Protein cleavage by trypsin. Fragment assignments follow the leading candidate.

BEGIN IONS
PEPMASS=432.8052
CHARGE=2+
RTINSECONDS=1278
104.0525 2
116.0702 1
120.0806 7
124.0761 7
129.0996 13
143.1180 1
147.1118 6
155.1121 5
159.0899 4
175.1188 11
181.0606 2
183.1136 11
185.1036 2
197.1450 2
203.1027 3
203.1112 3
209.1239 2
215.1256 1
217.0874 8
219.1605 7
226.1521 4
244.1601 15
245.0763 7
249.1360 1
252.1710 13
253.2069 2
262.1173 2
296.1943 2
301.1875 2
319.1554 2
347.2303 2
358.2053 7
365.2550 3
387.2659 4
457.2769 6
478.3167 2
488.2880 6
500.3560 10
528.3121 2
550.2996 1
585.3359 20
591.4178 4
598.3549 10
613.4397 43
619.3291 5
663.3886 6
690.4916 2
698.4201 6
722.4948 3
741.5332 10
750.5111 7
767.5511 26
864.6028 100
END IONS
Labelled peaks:
175.12  y1+ +R
500.36  y4+ +ILV
613.44  y5+ +L
741.53  y6+ +K
124.08  b1+ +(+26.02)-P
252.17  b2+ +K
365.26  b3+ +L
591.42  b5+ +IL
690.49  b6+ +V
864.60  prec+
Interpretation: (+26.02)-PKLILVR
Confidence in the match: 0.70